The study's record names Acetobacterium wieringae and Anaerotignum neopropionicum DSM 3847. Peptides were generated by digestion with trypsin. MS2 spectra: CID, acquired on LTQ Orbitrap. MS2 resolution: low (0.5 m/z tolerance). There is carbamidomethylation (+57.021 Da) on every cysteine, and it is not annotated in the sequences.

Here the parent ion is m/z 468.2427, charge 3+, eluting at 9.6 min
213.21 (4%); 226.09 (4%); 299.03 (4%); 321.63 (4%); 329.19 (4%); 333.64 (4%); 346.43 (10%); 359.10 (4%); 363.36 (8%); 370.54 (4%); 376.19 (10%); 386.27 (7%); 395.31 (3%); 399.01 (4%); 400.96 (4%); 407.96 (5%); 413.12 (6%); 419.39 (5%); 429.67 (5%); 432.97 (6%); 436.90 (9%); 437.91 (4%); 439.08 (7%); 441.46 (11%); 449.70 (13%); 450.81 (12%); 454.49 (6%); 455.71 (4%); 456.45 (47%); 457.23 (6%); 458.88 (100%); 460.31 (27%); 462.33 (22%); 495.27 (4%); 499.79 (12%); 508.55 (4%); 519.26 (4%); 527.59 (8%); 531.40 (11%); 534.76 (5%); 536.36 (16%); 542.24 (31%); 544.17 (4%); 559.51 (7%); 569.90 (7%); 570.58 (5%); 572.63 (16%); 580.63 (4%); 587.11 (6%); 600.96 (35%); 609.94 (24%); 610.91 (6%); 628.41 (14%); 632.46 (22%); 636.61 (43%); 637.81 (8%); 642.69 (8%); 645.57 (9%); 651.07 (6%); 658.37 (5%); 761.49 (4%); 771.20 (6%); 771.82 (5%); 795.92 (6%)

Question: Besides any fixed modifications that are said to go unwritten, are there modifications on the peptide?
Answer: No modification to report.

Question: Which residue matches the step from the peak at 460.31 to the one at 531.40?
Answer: The difference is 71.09, which corresponds to alanine (A), residue mass 71.04.

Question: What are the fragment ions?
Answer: [(636.61, "y12-H2O++"), (600.96, "y11-H2O++"), (460.31, "y4+"), (609.94, "y11++"), (462.33, "precursor-H2O+++"), (632.46, "y6+"), (531.40, "y5+"), (346.43, "y3+"), (436.90, "b8++"), (645.57, "y12++"), (386.27, "b7++"), (761.49, "y7+")]

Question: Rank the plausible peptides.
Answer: LAKEEAETANQAK
Certainty: 0.99